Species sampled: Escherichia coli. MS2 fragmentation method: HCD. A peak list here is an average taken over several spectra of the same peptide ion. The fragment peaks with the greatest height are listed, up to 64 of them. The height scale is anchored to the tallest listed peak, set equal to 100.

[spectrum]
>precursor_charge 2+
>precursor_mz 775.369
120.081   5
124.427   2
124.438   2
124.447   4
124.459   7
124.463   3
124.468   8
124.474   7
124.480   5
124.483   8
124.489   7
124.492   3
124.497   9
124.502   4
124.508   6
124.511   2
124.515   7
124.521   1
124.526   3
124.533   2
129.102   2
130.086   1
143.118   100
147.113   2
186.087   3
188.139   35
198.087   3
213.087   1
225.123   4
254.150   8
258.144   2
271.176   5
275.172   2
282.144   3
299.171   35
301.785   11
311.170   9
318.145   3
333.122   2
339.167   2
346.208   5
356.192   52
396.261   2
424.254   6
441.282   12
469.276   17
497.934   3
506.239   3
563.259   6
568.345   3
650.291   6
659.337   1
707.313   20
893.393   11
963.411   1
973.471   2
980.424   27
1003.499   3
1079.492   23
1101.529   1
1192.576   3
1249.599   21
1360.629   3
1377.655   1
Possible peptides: {"(cm)-LQGIVSW(cm)GSGCAQK": "fairly confident"}
Modifications: carboxymethylation on the N-terminus and carboxymethylation on W7
Formula: C66H104N18O23S
Calculated monoisotopic mass: 1548.7242 Da
Share of listed intensity explained: 6%
Bond coverage: 6 of 13
Interpreted peaks:
y_1: 147.113
y_2: 275.172
y_3: 346.208
y_5: 506.239
y_7: 650.291
b_10: 1101.529
y_1-18: 129.102
y_1-17: 130.086
y_2-17: 258.144
y_13-18: 1360.629
b_2-18: 282.144
b_3-18: 339.167